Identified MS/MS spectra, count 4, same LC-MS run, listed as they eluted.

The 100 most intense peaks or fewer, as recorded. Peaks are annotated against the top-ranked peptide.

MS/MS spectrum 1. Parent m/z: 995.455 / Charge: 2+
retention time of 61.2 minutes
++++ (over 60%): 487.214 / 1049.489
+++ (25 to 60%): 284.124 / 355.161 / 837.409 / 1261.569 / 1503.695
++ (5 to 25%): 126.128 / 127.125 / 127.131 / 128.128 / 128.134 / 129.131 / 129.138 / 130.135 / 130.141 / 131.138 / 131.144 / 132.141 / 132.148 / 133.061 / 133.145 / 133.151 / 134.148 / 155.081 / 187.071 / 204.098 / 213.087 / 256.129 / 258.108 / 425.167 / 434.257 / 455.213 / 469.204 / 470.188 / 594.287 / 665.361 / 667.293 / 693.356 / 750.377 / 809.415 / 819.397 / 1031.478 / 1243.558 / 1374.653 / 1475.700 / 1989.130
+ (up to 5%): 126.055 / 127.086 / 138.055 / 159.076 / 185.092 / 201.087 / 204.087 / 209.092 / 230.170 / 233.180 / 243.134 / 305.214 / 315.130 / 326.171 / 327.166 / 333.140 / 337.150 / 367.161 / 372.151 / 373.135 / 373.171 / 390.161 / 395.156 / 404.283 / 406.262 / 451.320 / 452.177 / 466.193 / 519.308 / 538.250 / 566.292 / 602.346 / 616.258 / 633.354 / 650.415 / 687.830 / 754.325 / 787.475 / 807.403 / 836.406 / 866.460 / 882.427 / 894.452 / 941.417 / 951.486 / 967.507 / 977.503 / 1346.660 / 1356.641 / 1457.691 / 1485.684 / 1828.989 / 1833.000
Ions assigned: 487.214: y5, 1049.489: b7, 837.409: b5, 355.161: internal PGEA, 284.124: internal EPG, 1503.695: b11, 1261.569: b9, 470.188: y5-17, 693.356: b3, 750.377: b4, 155.081: internal PG, 594.287: b2, 1374.653: b10, 809.415: a5, 258.108: internal GEA, 187.071: y2-17, 434.257: b1, 130.141: reporter ion, 819.397: b5-18, 129.131: reporter ion, 130.135: reporter ion, 128.134: reporter ion, 213.087: internal PD, 133.145: reporter ion, 131.144: reporter ion, 132.148: reporter ion, 127.125: reporter ion, 127.131: reporter ion, 133.151: reporter ion, 131.138: reporter ion, 126.128: reporter ion, 134.148: reporter ion, 665.361: a3, 132.141: reporter ion, 204.098: y2, 455.213: internal PDLE, 129.138: reporter ion, 1031.478: b7-18, 128.128: reporter ion, 425.167: internal PDPD, 1243.558: b9-18, 1475.700: a11, 469.204: y5-18, 667.293: internal PDPDLE, 201.087: internal EA, 326.171: internal PDL, 1485.684: b11-18, 127.086: internal PG-28, 390.161: y4, 566.292: a2, 305.214: cleaved tag, 616.258: y6, 1346.660: a10, 315.130: y3-18, 538.250: internal PDPDL, 372.151: y4-18, 333.140: y3, 406.262: a1, 373.135: y4-17, 941.417: y9, 185.092: internal SP, 243.134: internal LE, 1356.641: b10-18
Assignment: (tmtpro)-EC(cam)VGSPDPDLEPGEAN
Match confidence: near certain
Explained intensity: 90%
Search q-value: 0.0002

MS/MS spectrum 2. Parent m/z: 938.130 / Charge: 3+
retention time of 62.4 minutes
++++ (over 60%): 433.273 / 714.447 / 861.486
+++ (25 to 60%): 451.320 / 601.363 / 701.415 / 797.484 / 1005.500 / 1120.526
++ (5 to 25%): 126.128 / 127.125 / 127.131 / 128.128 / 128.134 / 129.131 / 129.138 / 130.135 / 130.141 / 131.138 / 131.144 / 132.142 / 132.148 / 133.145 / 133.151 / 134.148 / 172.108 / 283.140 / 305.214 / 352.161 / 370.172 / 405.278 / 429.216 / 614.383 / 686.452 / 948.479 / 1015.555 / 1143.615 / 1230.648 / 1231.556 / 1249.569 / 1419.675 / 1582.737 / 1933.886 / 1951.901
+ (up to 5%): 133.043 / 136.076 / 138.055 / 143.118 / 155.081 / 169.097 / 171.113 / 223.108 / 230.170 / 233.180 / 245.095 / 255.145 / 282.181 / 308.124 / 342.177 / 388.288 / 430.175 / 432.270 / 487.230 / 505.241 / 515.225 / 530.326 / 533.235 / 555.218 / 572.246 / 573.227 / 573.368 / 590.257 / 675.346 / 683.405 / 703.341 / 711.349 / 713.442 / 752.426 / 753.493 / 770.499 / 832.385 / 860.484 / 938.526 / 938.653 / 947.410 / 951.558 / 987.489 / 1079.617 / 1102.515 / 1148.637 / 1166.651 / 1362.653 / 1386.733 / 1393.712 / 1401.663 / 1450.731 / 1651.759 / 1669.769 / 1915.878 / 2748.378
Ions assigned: 861.486: b5, 714.447: b4, 433.273: b1, 601.363: b3, 451.320: y1, 1005.500: y6, 701.415: y3, 797.484: b5-64, 1120.526: y7, 614.383: y2, 283.140: internal PGQ, 127.131: reporter ion, 1249.569: y8, 1419.675: y10, 132.148: reporter ion, 126.128: reporter ion, 130.141: reporter ion, 131.138: reporter ion, 129.131: reporter ion, 133.145: reporter ion, 134.148: reporter ion, 132.142: reporter ion, 133.151: reporter ion, 131.144: reporter ion, 127.125: reporter ion, 948.479: y5, 128.134: reporter ion, 686.452: a4, 130.135: reporter ion, 429.216: internal PAIM(ox), 370.172: internal PGQS, 1015.555: b7, 129.138: reporter ion, 1143.615: b8, 1582.737: y11, 128.128: reporter ion, 1230.648: b9, 405.278: a1, 1933.886: y15-18, 305.214: cleaved tag, 1231.556: y8-18, 573.368: a3, 530.326: b2, 1669.769: y12, 1362.653: y9, 136.076: imm Y, 1079.617: b8-64, 590.257: internal PGQSYG, 155.081: internal PG, 308.124: internal SYG, 1102.515: y7-18, 1401.663: y10-18, 1450.731: b11, 143.118: internal GL-28, 1166.651: b9-64, 951.558: b7-64, 987.489: y6-18, 1386.733: b11-64, 430.175: internal M(ox)PGQ, 171.113: internal GL, 533.235: internal PGQSY, 245.095: internal M(ox)P, 282.181: internal PAI, 133.043: imm C(cam), 683.405: y3-18, 1393.712: b10, 1651.759: y12-18, 169.097: internal PA
Assignment: (tmtpro)-QPAIM(ox)PGQSYGLEDGSC(cam)SYK(tmtpro)
Match confidence: near certain
Explained intensity: 90%
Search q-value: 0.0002

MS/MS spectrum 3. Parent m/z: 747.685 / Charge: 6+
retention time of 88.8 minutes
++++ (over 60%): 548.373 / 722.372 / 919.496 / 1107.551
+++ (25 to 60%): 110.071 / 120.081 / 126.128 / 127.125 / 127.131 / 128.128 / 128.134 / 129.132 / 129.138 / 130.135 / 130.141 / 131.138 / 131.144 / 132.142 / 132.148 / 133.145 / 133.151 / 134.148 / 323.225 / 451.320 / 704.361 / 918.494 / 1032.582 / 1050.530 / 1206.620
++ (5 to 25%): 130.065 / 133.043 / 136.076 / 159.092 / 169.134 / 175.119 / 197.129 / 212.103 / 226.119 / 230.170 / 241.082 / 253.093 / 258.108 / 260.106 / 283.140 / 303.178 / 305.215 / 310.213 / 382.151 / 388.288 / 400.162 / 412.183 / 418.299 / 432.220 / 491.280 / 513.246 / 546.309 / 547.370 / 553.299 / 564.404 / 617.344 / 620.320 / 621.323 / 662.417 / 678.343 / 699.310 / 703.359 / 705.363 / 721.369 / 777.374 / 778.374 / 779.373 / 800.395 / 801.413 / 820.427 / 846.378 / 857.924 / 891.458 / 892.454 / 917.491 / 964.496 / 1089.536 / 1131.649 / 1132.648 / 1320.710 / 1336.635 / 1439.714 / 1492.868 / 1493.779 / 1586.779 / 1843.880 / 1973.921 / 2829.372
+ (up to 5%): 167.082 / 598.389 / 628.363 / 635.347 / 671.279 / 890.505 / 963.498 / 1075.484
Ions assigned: 548.373: y2, 126.128: reporter ion, 131.144: reporter ion, 127.125: reporter ion, 128.134: reporter ion, 127.131: reporter ion, 129.132: reporter ion, 131.138: reporter ion, 130.141: reporter ion, 451.320: y1, 130.135: reporter ion, 129.138: reporter ion, 110.071: imm H, 120.081: imm F, 128.128: reporter ion, 132.142: reporter ion, 134.148: reporter ion, 132.148: reporter ion, 133.145: reporter ion, 133.151: reporter ion, 1843.880: b13, 159.092: imm W, 305.215: cleaved tag, 662.417: y3, 283.140: internal ANP, 1586.779: b11, 133.043: imm C(cam), 857.924: b12^2, 412.183: internal PGQE, 1439.714: b10, 671.279: internal PGQEMQ
Assignment: (tmtpro)-HDFIGEFTSTFQEMQEGTANPGQEMQWDC(cam)INPK(tmtpro)
Match confidence: very likely
Explained intensity: 46%
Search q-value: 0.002

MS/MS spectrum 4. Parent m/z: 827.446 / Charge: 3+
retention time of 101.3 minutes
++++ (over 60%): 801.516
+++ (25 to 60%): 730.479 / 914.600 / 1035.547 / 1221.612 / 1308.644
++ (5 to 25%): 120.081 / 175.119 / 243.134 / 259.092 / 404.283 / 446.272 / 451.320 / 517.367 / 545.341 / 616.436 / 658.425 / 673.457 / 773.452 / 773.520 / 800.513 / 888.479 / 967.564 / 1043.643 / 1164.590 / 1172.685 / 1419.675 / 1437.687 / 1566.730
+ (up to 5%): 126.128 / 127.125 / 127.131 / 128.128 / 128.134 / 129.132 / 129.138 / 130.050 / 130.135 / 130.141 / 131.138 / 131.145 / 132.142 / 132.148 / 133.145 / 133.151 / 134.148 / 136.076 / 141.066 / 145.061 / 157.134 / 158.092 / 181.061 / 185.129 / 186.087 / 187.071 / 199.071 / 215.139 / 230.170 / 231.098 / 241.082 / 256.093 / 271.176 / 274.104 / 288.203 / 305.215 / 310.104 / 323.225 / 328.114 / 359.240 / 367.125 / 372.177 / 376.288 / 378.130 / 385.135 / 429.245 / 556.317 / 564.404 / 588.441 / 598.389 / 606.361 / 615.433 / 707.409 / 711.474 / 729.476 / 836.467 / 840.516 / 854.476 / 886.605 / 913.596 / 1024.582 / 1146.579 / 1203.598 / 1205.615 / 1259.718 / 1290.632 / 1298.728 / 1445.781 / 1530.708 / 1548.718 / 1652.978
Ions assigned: 801.516: b6, 730.479: b5, 1035.547: y9, 1221.612: y11, 1308.644: y12, 914.600: b7, 616.436: b3, 888.479: y8, 446.272: y4, 773.452: y7, 517.367: b2, 673.457: b4, 658.425: y6, 1043.643: b8, 1437.687: y13, 404.283: b1, 1164.590: y10, 175.119: y1, 545.341: y5, 1566.730: y14, 1172.685: b9, 243.134: internal LE, 773.520: a6, 120.081: imm F, 259.092: internal EE, 1419.675: y13-18, 132.148: reporter ion, 131.145: reporter ion, 130.141: reporter ion, 127.125: reporter ion, 132.142: reporter ion, 128.128: reporter ion, 127.131: reporter ion, 133.145: reporter ion, 126.128: reporter ion, 359.240: y3, 128.134: reporter ion, 129.132: reporter ion, 131.138: reporter ion, 133.151: reporter ion, 129.138: reporter ion, 134.148: reporter ion, 130.135: reporter ion, 274.104: internal ESG, 1548.718: y14-18, 288.203: y2, 241.082: internal EE-18, 187.071: internal GE, 378.130: internal FDD, 1290.632: y12-18, 271.176: y2-17, 305.215: cleaved tag, 1146.579: y10-18, 1203.598: y11-18, 215.139: internal LE-28, 376.288: a1, 886.605: a7, 1259.718: b10, 1445.781: b12, 372.177: internal LEE, 145.061: internal SG, 157.134: internal AL-28, 185.129: internal AL, 231.098: internal EE-28, 158.092: y1-17, 186.087: internal GGA, 588.441: a3, 1298.728: b11-18, 256.093: internal ESG-18, 429.245: y4-17
Assignment: (tmtpro)-VLVGGALEESGEFDDLVSALR
Match confidence: near certain
Explained intensity: 91%
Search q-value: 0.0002

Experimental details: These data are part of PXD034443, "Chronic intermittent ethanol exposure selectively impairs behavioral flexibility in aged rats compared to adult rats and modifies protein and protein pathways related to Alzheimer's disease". The material is from Rattus norvegicus. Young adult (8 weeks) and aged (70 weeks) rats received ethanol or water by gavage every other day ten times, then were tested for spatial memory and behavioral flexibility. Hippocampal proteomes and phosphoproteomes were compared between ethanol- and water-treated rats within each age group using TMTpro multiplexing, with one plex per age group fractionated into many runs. Recorded for this sample: material: hippocampus; time: young adult (8 weeks old at start); tmt mix: ethanol gavage and water gavage rats; fraction: 22. The proteins were cleaved with trypsin. Acquisition instrument: Q Exactive HF.